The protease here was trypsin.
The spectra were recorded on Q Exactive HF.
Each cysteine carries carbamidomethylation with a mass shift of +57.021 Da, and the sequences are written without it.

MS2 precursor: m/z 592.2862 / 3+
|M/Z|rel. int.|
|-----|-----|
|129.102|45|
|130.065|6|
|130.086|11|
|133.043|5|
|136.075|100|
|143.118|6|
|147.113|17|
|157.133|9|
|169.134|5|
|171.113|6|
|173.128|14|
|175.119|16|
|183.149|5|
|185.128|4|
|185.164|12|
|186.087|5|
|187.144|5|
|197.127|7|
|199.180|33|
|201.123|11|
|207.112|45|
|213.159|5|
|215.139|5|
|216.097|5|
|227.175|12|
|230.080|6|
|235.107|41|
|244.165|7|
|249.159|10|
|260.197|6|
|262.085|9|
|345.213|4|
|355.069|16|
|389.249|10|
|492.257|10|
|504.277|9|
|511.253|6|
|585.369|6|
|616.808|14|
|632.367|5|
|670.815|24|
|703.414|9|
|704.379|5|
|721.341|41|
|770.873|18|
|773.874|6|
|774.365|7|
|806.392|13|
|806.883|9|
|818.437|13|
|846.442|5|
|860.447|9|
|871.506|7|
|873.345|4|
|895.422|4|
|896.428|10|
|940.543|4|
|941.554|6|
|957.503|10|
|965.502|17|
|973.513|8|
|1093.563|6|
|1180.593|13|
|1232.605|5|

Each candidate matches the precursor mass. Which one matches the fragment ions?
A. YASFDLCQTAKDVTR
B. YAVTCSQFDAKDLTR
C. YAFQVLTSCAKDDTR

(B)

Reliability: firm
Peaks accounted for:
- imm. Y, 136.075
- a2, 207.112
- b2, 235.107
- y12++, 721.341
- y11++, 670.815
- y13++, 770.873
- y8, 965.502
- y1, 175.119
- int. VT-CO, 173.128
- y10, 1180.593
- y7, 818.437
- y14++, 806.392
- int. VT, 201.123
- y3, 389.249
- y4, 504.277
- y6, 703.414
- int. TC, 262.085
- int. LT-H2O, 197.127
- int. AV-CO, 143.118
- int. AV, 171.113
- y9, 1093.563
- int. LT-CO, 187.144
- y5, 632.367
- int. SQ, 216.097
- imm. C(cam), 133.043
- int. LT, 215.139